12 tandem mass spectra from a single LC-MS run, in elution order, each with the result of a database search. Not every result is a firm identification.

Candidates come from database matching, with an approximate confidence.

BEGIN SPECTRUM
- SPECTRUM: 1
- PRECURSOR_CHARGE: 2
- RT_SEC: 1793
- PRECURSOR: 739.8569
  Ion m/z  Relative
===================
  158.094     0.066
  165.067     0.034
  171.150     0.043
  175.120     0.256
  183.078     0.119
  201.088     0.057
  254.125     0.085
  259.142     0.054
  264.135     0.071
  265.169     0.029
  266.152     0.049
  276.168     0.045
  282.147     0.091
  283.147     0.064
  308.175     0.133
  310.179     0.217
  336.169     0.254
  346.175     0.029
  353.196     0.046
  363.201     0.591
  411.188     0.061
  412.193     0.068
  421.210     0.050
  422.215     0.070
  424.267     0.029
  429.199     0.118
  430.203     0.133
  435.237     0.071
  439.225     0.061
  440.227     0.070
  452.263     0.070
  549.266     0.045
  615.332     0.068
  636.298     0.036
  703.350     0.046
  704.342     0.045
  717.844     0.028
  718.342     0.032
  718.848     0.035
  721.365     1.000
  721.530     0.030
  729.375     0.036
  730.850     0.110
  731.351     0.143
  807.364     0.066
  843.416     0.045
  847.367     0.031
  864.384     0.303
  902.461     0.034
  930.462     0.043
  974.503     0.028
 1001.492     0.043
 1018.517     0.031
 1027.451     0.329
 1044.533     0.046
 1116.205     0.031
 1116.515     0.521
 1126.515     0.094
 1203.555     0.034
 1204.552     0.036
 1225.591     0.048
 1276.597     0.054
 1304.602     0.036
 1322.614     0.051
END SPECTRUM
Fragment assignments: 158.094 -> y1-NH3; 175.120 -> y1; 254.125 -> b2; 259.142 -> y2-NH3; 276.168 -> y2; 336.169 -> b3-NH3; 346.175 -> y3-NH3; 353.196 -> b3; 363.201 -> y3; 422.215 -> b8++; 424.267 -> a4; 435.237 -> b4-NH3; 452.263 -> b4; 549.266 -> y5; 615.332 -> b5; 636.298 -> y6; 729.375 -> b7; 730.850 -> prec-H2O++; 731.351 -> prec-NH3++; 807.364 -> y8; 843.416 -> b8; 847.367 -> y9-NH3; 864.384 -> y9; 930.462 -> b9; 1001.492 -> b10; 1027.451 -> y10; 1116.515 -> b11; 1126.515 -> y11; 1203.555 -> b12; 1204.552 -> b12 iso1; 1225.591 -> y12; 1276.597 -> a13; 1304.602 -> b13
First choice: D(-18.01)RVVYGGNSADSTR
Probability: 90%
Elemental formula: C60H95N21O23 | Monoisotopic mass: 1477.6910 Da | Matched intensity: 57% | Order not shown by the fragments: D1-R2

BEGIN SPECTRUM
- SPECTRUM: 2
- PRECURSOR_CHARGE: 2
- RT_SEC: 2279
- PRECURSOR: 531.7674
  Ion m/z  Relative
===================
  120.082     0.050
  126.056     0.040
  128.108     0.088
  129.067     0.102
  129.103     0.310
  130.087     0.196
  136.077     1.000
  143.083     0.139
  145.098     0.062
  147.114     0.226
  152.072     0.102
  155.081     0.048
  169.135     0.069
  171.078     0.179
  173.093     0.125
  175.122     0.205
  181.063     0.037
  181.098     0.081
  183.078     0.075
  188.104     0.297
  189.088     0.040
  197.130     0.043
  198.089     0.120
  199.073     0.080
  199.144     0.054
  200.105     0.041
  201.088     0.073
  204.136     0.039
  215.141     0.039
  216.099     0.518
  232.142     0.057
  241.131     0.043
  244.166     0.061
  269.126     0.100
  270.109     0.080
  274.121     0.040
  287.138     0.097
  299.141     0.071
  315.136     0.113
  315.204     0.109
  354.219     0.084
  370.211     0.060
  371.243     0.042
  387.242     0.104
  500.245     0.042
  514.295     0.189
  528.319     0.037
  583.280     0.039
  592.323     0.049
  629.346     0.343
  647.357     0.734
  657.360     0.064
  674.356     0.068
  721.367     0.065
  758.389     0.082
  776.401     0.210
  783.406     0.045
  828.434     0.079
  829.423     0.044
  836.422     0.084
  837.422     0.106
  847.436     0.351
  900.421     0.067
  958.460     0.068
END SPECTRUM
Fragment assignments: 136.077 -> imm. Y; 145.098 -> int. TA-CO; 155.081 -> int. TA-H2O; 169.135 -> int. PV-CO; 173.093 -> int. TA; 175.122 -> y1; 183.078 -> int. AE-H2O; 188.104 -> a2; 197.130 -> int. PV; 198.089 -> b2-H2O; 199.073 -> b2-NH3; 201.088 -> int. AE; 216.099 -> b2; 269.126 -> b3-H2O; 270.109 -> b3-NH3; 287.138 -> b3; 354.219 -> y3-NH3; 371.243 -> y3; 647.357 -> y5; 758.389 -> y6-H2O; 776.401 -> y6; 829.423 -> y7-H2O; 847.436 -> y7
First choice: NTAEP(+15.99)YPVR
Probability: 45%
Close rivals: NTAEPYP(+15.99)VR (confidence 30%); another sequence or form (confidence 25%)
Localization is not certain.

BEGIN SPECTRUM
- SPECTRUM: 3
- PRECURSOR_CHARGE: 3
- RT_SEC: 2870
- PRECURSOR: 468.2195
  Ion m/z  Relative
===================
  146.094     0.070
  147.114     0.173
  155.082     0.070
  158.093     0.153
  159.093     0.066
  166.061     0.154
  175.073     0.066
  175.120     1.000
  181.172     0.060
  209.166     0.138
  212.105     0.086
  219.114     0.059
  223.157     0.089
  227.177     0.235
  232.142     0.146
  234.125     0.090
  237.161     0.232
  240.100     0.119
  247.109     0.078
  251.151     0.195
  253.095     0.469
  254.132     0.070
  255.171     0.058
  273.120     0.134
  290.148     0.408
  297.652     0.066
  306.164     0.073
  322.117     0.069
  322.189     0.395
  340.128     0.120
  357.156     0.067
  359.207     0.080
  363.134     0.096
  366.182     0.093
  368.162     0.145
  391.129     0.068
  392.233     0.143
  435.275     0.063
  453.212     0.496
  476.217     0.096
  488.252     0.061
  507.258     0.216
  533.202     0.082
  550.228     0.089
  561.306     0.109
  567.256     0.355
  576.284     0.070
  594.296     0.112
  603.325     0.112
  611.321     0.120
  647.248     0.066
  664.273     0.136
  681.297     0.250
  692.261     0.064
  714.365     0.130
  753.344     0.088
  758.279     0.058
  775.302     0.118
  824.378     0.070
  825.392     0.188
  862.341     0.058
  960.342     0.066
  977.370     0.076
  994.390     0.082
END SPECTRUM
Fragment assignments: 158.093 -> y1-NH3; 175.120 -> y1; 223.157 -> int. IH-CO; 227.177 -> a2; 237.161 -> b2-H2O; 251.151 -> int. IH; 253.095 -> int. HD; 254.132 -> b4++; 255.171 -> b2; 273.120 -> y2-NH3; 290.148 -> y2; 297.652 -> b5++; 322.117 -> int. HDS-H2O; 340.128 -> int. HDS; 357.156 -> int. QNN; 366.182 -> int. IHD; 392.233 -> b3; 453.212 -> y3; 507.258 -> b4; 550.228 -> y4-NH3; 567.256 -> y4; 576.284 -> b5-H2O; 594.296 -> b5; 664.273 -> y5-NH3; 681.297 -> y5; 994.390 -> y8-NH3
First choice: (+27.99)-IIHDSQNNYDR
Probability: 90%
Elemental formula: C58H87N19O22 | Monoisotopic mass: 1401.6273 Da | Matched intensity: 58% | Protein: Vitellogenin (A0A8R2M827) | Order not shown by the fragments: I1-I2

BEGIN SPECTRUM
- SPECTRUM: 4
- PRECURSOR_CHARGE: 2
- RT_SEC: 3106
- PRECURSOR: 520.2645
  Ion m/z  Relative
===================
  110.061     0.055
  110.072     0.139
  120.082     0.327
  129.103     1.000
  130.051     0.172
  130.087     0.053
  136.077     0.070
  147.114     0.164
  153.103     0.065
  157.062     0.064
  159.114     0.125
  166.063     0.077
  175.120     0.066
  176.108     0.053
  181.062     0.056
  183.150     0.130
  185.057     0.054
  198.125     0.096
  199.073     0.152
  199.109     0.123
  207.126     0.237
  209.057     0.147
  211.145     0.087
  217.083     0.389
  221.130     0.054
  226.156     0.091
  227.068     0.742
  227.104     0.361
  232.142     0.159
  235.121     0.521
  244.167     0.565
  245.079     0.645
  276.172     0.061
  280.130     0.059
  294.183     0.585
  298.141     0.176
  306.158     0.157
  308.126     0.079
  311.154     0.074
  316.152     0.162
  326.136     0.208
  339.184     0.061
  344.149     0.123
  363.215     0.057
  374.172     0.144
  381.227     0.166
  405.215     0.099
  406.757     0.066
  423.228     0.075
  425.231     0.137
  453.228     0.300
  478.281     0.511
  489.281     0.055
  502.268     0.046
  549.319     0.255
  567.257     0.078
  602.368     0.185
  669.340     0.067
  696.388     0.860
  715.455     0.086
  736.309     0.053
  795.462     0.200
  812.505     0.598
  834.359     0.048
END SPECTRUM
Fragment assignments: 110.072 -> imm. H; 120.082 -> imm. F; 129.103 -> y1-H2O; 130.051 -> a1; 130.087 -> y1-NH3; 147.114 -> y1; 207.126 -> int. PH-CO; 217.083 -> a2; 226.156 -> y2-H2O; 227.068 -> b2-H2O; 235.121 -> int. PH; 244.167 -> y2; 245.079 -> b2; 306.158 -> int. APH; 316.152 -> a3; 326.136 -> b3-H2O; 344.149 -> b3; 363.215 -> y3-H2O; 381.227 -> y3; 405.215 -> int. SVFA; 453.228 -> int. FAPH; 478.281 -> y4; 549.319 -> y5; 696.388 -> y6; 795.462 -> y7
First choice: (+42.01)-DSVFAPHPK
Probability: 80%
Close rivals: another sequence or form (confidence 20%)

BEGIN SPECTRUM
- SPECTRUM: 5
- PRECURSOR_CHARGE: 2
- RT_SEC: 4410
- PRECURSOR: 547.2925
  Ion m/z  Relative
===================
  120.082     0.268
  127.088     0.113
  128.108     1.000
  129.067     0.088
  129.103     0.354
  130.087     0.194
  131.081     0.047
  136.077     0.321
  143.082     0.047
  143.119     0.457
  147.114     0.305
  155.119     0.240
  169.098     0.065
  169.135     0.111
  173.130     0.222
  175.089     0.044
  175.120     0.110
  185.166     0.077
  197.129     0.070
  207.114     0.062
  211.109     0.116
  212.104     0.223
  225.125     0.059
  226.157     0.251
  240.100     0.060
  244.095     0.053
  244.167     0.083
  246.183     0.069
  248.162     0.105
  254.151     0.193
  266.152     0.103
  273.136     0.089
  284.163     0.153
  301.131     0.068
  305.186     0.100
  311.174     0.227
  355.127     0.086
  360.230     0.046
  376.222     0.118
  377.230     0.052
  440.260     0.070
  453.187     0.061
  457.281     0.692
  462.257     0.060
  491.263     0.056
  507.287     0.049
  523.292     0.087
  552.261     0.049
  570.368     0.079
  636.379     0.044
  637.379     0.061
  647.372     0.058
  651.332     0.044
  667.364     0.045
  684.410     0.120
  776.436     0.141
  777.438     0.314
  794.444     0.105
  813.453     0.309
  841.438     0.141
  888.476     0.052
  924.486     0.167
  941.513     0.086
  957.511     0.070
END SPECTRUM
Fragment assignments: 120.082 -> imm. F; 129.103 -> y1-H2O; 130.087 -> y1-NH3; 147.114 -> y1; 226.157 -> a2; 248.162 -> y2; 254.151 -> b2; 305.186 -> y3; 311.174 -> b3; 376.222 -> y4; 523.292 -> y5; 636.379 -> y6; 776.436 -> y8-CH4SO
First choice: (+26.02)-VQGM(+15.99)LFAGTK
Probability: 90%
Monoisotopic mass: 1092.5638 Da | Matched intensity: 25% | Order not shown by the fragments: V1-Q2

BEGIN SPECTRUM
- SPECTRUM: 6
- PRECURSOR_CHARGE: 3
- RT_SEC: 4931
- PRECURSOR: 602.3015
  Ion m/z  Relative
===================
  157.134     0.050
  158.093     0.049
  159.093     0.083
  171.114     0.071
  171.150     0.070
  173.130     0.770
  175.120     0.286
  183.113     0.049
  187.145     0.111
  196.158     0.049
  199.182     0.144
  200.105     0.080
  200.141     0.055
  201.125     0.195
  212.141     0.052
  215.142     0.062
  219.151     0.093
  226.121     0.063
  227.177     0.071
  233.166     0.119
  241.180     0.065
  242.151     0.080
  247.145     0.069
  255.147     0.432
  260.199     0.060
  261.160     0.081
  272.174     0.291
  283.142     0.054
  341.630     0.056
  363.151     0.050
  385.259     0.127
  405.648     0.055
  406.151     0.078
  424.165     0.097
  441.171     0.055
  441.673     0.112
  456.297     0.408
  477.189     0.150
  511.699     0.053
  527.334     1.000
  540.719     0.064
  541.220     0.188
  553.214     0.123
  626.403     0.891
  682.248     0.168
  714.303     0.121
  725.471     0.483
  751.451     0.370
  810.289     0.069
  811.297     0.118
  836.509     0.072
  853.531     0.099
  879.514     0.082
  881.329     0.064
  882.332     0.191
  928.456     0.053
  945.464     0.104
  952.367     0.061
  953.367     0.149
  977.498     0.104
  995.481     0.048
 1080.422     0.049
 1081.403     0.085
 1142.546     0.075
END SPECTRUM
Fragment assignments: 158.093 -> y1-NH3; 171.114 -> int. VA; 175.120 -> y1; 200.105 -> int. AQ; 242.151 -> int. IQ; 255.147 -> y2-NH3; 272.174 -> y2; 385.259 -> y3; 405.648 -> b6++; 441.171 -> b7++; 456.297 -> y4; 527.334 -> y5; 540.719 -> b9++; 626.403 -> y6; 725.471 -> y7; 810.289 -> b6; 836.509 -> y8-NH3; 853.531 -> y8; 881.329 -> b7; 952.367 -> b8; 1080.422 -> b9
First choice: KIQEEEAAQVVAALPR and an iron(III) ion in place of three protons (+52.911 Da), position not fixed by the fragments
Probability: 90%
Protein: Vitellogenin (A0A8R2M827)

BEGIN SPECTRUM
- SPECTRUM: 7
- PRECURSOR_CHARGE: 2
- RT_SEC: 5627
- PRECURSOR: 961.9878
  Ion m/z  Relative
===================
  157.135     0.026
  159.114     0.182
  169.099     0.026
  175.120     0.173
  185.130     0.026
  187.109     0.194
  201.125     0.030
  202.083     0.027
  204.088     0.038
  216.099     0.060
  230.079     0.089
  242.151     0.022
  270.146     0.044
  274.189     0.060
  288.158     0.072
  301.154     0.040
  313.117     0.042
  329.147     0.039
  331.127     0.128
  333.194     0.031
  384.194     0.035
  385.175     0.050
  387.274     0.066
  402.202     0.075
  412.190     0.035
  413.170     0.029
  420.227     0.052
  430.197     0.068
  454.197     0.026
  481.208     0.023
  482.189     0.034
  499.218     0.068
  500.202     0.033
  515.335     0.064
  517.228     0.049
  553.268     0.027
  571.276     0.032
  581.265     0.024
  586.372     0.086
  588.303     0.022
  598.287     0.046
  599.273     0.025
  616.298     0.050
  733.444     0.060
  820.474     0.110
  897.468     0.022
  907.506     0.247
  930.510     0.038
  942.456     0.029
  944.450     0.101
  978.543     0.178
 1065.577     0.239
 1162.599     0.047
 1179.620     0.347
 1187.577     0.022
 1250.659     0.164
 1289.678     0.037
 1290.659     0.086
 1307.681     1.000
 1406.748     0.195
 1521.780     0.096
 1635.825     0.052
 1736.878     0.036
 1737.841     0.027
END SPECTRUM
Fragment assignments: 159.114 -> a2; 169.099 -> b2-H2O; 175.120 -> y1; 187.109 -> b2; 201.125 -> int. VT; 202.083 -> int. NS; 216.099 -> int. TN; 230.079 -> int. NN(+0.98); 242.151 -> int. QL; 270.146 -> b3-H2O; 274.189 -> y2; 288.158 -> b3; 313.117 -> int. TNN(+0.98)-H2O; 329.147 -> int. NN(+0.98)V; 331.127 -> int. TNN(+0.98); 384.194 -> b4-H2O; 385.175 -> b4-NH3; 387.274 -> y3; 402.202 -> b4; 430.197 -> int. VTNN(+0.98); 499.218 -> b5-H2O; 500.202 -> b5-NH3; 515.335 -> y4; 517.228 -> b5; 586.372 -> y5; 588.303 -> a6; 598.287 -> b6-H2O; 599.273 -> b6-NH3; 616.298 -> b6; 733.444 -> y6; 820.474 -> y7; 907.506 -> y8; 978.543 -> y9; 1065.577 -> y10; 1162.599 -> y11-NH3; 1179.620 -> y11; 1250.659 -> y12; 1289.678 -> y13-H2O; 1290.659 -> y13-NH3; 1307.681 -> y13; 1406.748 -> y14; 1521.780 -> y15; 1635.825 -> y16; 1736.878 -> y17
First choice: SVTNN(+0.98)VGANSASSFAQLVR
Probability: 99%
Elemental formula: C80H131N25O30 | Monoisotopic mass: 1921.9494 Da | Matched intensity: 88% | Order not shown by the fragments: S1-V2

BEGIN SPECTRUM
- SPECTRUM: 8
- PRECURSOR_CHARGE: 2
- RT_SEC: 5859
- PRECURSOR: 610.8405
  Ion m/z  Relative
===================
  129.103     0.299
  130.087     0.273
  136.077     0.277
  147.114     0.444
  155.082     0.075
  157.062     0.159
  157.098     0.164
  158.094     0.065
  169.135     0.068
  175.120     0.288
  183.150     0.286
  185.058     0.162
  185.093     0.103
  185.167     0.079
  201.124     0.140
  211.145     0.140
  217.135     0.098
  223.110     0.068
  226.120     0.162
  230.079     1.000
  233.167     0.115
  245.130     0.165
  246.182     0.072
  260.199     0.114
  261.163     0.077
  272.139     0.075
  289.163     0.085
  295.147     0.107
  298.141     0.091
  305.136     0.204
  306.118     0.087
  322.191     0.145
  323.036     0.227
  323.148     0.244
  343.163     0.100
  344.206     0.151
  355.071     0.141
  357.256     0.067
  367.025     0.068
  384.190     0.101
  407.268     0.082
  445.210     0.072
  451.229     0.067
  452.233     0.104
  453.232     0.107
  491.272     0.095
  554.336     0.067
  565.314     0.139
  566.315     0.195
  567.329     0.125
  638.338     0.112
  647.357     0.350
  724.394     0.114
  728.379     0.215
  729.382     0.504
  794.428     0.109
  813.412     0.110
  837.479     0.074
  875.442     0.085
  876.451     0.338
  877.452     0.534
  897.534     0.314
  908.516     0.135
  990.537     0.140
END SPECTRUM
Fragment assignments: 129.103 -> y1-H2O; 130.087 -> y1-NH3; 147.114 -> y1; 158.094 -> a2; 260.199 -> y2; 305.136 -> b3-H2O; 306.118 -> b3-NH3; 323.148 -> b3; 407.268 -> y3; 554.336 -> y4; 813.412 -> b7; 897.534 -> y7
First choice: ANHPFVFFLK via the M+1 peak
Probability: 99%
Elemental formula: C62H86N14O12 | Monoisotopic mass: 1218.6550 Da | Matched intensity: 21% | Order not shown by the fragments: A1-H3, P4-V6

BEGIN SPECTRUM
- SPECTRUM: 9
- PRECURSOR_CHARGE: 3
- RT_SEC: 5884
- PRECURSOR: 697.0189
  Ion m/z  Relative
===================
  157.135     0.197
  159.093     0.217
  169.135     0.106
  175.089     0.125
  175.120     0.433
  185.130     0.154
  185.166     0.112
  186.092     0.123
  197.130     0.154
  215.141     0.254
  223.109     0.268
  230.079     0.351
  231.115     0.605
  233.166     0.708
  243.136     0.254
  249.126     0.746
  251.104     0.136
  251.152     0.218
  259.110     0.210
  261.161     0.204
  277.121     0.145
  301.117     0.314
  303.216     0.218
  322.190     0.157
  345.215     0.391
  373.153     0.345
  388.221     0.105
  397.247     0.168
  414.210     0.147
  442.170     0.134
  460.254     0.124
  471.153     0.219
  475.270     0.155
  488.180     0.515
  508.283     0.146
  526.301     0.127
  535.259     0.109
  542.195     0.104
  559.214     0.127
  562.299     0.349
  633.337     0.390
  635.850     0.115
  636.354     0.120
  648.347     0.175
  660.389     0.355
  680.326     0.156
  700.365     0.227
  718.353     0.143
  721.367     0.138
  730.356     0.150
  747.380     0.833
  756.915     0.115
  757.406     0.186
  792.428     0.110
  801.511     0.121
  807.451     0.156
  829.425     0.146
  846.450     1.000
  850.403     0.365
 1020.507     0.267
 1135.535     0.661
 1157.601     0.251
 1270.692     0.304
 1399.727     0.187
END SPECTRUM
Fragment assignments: 157.135 -> int. AL-CO; 185.130 -> int. AL; 197.130 -> int. TI-H2O; 215.141 -> int. TI; 230.079 -> int. ND; 243.136 -> int. LE; 249.126 -> a2; 259.110 -> b2-H2O; 277.121 -> b2; 301.117 -> int. NDA; 303.216 -> y2; 373.153 -> b3-H2O; 475.270 -> y4; 488.180 -> b4-H2O; 559.214 -> b5-H2O; 562.299 -> y5; 633.337 -> y6; 635.850 -> y12++; 636.354 -> y12++ iso1; 700.365 -> y13++; 730.356 -> y7-NH3; 747.380 -> y7; 756.915 -> y14++; 792.428 -> y15++; 829.425 -> y8-NH3; 846.450 -> y8; 1157.601 -> y11; 1270.692 -> y12; 1399.727 -> y13
First choice: EFNDALELD(-18.01)TIVNASGDRK
Probability: 50%
Close rivals: EFNDALELDT(-18.01)IVNASGDRK (confidence 35%)
Localization is not certain.
Protein: 30K protein 7 (693043, H9B440)

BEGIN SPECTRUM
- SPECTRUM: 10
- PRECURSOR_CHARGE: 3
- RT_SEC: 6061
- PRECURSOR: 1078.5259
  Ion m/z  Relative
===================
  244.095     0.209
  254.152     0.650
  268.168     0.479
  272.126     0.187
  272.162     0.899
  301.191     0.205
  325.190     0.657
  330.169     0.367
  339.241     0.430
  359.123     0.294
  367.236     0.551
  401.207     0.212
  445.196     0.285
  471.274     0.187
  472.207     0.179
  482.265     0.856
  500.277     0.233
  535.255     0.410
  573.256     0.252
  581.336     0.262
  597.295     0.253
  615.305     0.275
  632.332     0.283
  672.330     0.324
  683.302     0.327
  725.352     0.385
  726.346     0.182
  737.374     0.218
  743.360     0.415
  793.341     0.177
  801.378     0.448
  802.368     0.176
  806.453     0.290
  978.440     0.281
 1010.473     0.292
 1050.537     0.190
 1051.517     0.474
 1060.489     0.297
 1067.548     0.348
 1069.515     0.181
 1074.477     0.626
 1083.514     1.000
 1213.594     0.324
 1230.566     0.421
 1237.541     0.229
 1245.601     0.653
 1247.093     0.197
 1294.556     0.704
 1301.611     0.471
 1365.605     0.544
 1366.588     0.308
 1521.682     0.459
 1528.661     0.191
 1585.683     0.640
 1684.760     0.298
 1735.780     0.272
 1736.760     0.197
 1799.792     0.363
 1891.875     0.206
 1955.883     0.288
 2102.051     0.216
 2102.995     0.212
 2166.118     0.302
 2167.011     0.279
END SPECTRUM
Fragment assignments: 244.095 -> int. DQ; 254.152 -> b3-H2O; 268.168 -> int. PIG; 272.126 -> int. GVD; 272.162 -> b3; 325.190 -> int. PNL; 330.169 -> int. TLD; 359.123 -> int. DDQ; 367.236 -> b4-H2O; 401.207 -> int. ATLD; 445.196 -> int. TLDD; 471.274 -> y5-CH4SO; 472.207 -> int. LDDQ; 482.265 -> b5-H2O; 500.277 -> b5; 581.336 -> int. PIGVDV; 597.295 -> b6-H2O; 615.305 -> b6; 672.330 -> y6; 683.302 -> y13++; 725.352 -> b7-H2O; 726.346 -> b7-NH3; 737.374 -> y7-CH4SO; 743.360 -> b7; 793.341 -> y15++; 801.378 -> y7; 978.440 -> y19++; 1010.473 -> y10-CH4SO; 1050.537 -> b10-NH3; 1051.517 -> y21-CH4SO++; 1067.548 -> b10; 1074.477 -> y10; 1083.514 -> y21++; 1213.594 -> y24-CH4SO++; 1230.566 -> y12-CH4SO; 1237.541 -> y11; 1245.601 -> y24++; 1294.556 -> y12; 1365.605 -> y13; 1521.682 -> y15-CH4SO; 1528.661 -> y14; 1585.683 -> y15; 1684.760 -> y16; 1735.780 -> y17-CH4SO; 1799.792 -> y17; 1891.875 -> y19-CH4SO; 1955.883 -> y19
First choice: VATLDDQPNLPIGVDVGYAGYGTDEHGGVM(+15.99)R via the M+1 peak
Probability: 80%
Close rivals: VATLDDQPNLPIGVDVGYAGYGTDEH(+15.99)GGVMR via the M+1 peak (confidence 10%)
Localization is not certain.
Protein: Scolexin (100101171, Q1HPY5)

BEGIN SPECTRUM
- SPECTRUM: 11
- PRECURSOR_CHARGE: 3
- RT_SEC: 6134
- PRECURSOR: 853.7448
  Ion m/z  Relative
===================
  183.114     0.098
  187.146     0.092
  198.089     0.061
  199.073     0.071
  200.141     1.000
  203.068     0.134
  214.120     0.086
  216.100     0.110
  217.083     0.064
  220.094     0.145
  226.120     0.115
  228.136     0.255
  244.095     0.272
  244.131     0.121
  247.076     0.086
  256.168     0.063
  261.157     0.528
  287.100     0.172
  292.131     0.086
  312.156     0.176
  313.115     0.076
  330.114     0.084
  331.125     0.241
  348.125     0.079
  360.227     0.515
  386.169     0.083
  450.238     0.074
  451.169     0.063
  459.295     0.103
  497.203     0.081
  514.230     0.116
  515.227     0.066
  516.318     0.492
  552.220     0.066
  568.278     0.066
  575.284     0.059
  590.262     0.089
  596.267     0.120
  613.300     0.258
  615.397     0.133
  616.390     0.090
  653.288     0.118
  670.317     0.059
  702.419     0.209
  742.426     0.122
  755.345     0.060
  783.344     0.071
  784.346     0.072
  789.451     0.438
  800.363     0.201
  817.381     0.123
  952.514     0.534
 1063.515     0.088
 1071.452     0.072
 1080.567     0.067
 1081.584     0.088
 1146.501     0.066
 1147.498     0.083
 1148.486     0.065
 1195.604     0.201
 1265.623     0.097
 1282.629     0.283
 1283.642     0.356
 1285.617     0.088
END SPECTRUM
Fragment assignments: 199.073 -> int. DT-H2O; 200.141 -> a2; 203.068 -> int. SN(+0.98); 214.120 -> int. NV; 216.100 -> int. N(+0.98)Q-CO; 217.083 -> int. DT; 228.136 -> b2; 244.095 -> int. N(+0.98)Q; 244.131 -> y2-NH3; 247.076 -> int. MD; 256.168 -> int. VGV; 261.157 -> y2; 287.100 -> int. DGN; 292.131 -> int. QY; 313.115 -> int. SN(+0.98)Q-H2O; 330.114 -> int. MDT-H2O; 331.125 -> int. SN(+0.98)Q; 348.125 -> int. MDT; 360.227 -> y3; 386.169 -> int. DGNV; 451.169 -> int. GFMD; 459.295 -> y4; 497.203 -> b5-NH3; 514.230 -> b5; 516.318 -> y5; 596.267 -> b6-NH3; 613.300 -> b6; 653.288 -> b7-NH3; 670.317 -> b7; 702.419 -> y7; 789.451 -> y8; 800.363 -> b8-NH3; 817.381 -> b8; 952.514 -> y9; 1080.567 -> y10; 1146.501 -> b11-H2O; 1147.498 -> b11-H2O iso1; 1195.604 -> y11; 1282.629 -> y12; 1283.642 -> y12 iso1
First choice: NIDGNVGFMDTLSN(+0.98)QYSSVGVVNK
Probability: 90%
Close rivals: NIDGNVGFMDTLSNQ(+0.98)YSSVGVVNK (confidence 5%)
Localization is not certain.
Elemental formula: C109H171N29O40S | Monoisotopic mass: 2558.1959 Da | Matched intensity: 79% | Order not shown by the fragments: N1-I2, D3-N5, M9-L12, S18-V19, N23-K24

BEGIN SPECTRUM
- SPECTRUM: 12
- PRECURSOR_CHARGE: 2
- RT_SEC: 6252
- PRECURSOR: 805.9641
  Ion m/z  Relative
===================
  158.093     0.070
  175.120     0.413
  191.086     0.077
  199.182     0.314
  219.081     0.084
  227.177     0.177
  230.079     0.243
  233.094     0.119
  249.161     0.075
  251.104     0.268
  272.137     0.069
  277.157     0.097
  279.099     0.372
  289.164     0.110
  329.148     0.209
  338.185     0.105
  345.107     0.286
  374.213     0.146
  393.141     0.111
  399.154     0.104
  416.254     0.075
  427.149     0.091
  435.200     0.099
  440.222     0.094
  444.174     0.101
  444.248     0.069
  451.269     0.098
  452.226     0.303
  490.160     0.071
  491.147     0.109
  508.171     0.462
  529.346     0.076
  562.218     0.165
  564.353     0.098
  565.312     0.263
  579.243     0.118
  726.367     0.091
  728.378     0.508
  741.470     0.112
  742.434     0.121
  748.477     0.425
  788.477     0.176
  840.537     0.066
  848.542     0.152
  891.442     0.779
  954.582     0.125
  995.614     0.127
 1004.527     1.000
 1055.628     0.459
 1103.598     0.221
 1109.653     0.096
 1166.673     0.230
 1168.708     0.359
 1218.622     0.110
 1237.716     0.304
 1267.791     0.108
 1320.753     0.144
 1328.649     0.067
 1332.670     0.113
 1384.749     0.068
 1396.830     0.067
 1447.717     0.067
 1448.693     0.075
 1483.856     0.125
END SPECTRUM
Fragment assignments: 158.093 -> y1-NH3; 175.120 -> y1; 199.182 -> a2; 227.177 -> b2; 338.185 -> y2; 374.213 -> b3; 451.269 -> y3; 564.353 -> y4; 848.542 -> y6; 995.614 -> y7; 1109.653 -> y8; 1166.673 -> y9; 1237.716 -> y10; 1320.753 -> y11-CH4SO; 1384.749 -> y11
First choice: LIM(+15.99)AGNFVK(+57.02)LIYR
Probability: 75%
Close rivals: another sequence or form (confidence 25%)

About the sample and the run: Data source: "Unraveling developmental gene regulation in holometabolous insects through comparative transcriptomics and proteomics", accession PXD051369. The sample was obtained from Bombyx mori. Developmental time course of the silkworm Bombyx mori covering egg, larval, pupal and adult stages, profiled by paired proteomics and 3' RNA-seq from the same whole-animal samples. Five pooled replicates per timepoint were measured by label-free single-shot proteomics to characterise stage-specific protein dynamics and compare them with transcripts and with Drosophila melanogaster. Recorded for this sample: material: whole animal; time: egg, freshly laid (white); stage: egg. Proteolytic enzyme: trypsin. Instrument and fragmentation method: Orbitrap Exploris 480, HCD.